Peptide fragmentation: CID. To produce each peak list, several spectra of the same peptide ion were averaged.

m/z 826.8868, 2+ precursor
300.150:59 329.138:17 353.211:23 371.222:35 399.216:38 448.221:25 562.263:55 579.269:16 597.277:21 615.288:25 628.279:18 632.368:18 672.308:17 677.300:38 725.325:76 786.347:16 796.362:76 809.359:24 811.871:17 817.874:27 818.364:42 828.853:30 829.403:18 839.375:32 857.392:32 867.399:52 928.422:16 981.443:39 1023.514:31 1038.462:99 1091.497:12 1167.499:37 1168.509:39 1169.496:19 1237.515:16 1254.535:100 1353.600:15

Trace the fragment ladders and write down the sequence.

A precursor at m/z 826.8868 with charge 2+ means a neutral mass of 1651.759 Da.

y ladder as read from the C-terminus, with water plus a proton (19.018) as the base:
y 448.221: +429.203 = a gap, not read here
y 562.263: +114.042 = N
y 725.325: +163.062 = Y
y 796.362: +71.037 = A
y 867.399: +71.037 = A
y 981.443: +114.044 = N
y 1038.462: +57.019 = G
y 1167.499: +129.037 = E
y 1254.535: +87.036 = S
y 1353.600: +99.065 = V
Step from the final y ion to the whole peptide (MH+): 299.17 = a gap, perhaps L/I + W

b-ion ladder, read starting at the N-terminus, from a single proton (1.007):
b 300.150: +299.143 = a gap, not read here
b 399.216: +99.066 = V
b 615.288: +216.072 = a gap, perhaps D + T, or E + S
b 672.308: +57.020 = G
b 786.347: +114.039 = N
b 857.392: +71.045 = A
b 928.422: +71.030 = A
b 1091.497: +163.075 = Y

That gives <gap 299.143>VSEGNAAYN<gap 429.203>; these steps do not settle the rest.

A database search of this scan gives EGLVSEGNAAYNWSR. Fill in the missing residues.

The gap of 299.143 is EGL, calculated 299.148.
The gap of 429.203 is WSR, calculated 429.212.
Total: 1651.759 Da calculated, 1651.759 Da from the precursor.

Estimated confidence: 0.99
Peak assignments:
ion	m/z
b(3)	300.150
a(4)	371.222
b(4)	399.216
y(3)	448.221
y(4)	562.263
b(6)-H2O	597.277
b(6)	615.288
b(7)	672.308
y(12)(2+)	677.300
y(5)	725.325
b(8)	786.347
y(6)	796.362
prec-H2O(2+)	817.874
prec-NH3(2+)	818.364
a(9)	829.403
b(9)-H2O	839.375
b(9)	857.392
y(7)	867.399
b(10)	928.422
y(8)	981.443
y(9)	1038.462
b(11)	1091.497
y(10)	1167.499
y(10) 13C	1168.509
y(10) 13C2	1169.496
y(11)-NH3	1237.515
y(11)	1254.535
y(12)	1353.600